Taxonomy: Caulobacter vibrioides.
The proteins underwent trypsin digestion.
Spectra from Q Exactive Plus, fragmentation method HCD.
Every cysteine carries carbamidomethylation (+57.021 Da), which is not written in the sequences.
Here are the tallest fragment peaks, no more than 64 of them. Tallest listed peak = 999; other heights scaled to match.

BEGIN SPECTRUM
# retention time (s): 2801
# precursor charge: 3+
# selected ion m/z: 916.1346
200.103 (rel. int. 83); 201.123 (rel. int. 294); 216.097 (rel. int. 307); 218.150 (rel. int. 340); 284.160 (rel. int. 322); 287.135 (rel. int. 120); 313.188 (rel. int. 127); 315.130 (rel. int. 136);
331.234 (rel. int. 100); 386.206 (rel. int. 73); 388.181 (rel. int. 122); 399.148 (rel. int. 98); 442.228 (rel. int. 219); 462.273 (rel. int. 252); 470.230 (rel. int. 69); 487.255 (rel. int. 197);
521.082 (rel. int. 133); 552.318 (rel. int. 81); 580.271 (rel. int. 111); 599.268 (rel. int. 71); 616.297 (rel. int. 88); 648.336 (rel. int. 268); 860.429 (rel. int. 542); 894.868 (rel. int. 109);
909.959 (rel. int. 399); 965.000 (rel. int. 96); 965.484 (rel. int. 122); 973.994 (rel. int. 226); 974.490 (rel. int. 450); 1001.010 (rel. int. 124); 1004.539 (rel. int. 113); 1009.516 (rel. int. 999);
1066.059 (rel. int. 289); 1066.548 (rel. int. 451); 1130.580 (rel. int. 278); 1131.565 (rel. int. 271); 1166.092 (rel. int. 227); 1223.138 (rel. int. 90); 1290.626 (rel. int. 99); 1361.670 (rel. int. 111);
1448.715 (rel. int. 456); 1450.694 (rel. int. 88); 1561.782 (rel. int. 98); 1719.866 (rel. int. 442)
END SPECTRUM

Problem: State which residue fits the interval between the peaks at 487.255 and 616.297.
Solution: The two peaks differ by 129.042; this matches glutamate (E), residue mass 129.043.

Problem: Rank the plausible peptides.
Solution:
* VTTNAEIAQVGTISANGDKEVGEMIAK 0.99

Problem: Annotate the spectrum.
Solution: 1009.516: y20²⁺, 860.429: y17²⁺, 1448.715: y14, 1066.548: b11-H2O, 974.490: y19²⁺ 13C, 1719.866: y17, 909.959: y18²⁺, 218.150: y2, 284.160: b3-H2O, 216.097: int(TN), 201.123: b2, 1066.059: y21²⁺, 1130.580: y22²⁺, 648.336: y6, 462.273: y4, 1166.092: y23²⁺, 973.994: y19²⁺, 442.228: int(EIAQ), 487.255: b5, 315.130: int(NAE), 313.188: int(IAQ), 1001.010: y20-NH3²⁺, 388.181: int(TTNA), 965.484: y19-NH3²⁺, 287.135: int(TNA), 1004.539: y9, 1361.670: y13, 331.234: y3, 1290.626: y12, 1561.782: y15, 965.000: y19-H2O²⁺, 1223.138: y24²⁺, 616.297: b6, 200.103: int(AQ), 599.268: b6-NH3, 470.230: b5-NH3

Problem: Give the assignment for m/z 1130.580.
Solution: The peak at m/z 1130.580 is the ion y22²⁺, which here means the last 22 residues (EIAQVGTISANGDKEVGEMIAK), charge 2+.

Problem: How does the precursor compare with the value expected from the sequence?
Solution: We calculate m/z 916.1358, so the error is -1.3 ppm.

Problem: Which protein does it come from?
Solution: Chaperonin GroEL (groEL, B8H163), residues 138 to 164.

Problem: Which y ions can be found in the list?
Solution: y2, y3, y4, y6, y9, y12, y13, y14, y15, y17, y18, y19, y20, y21, y22, y23 and y24.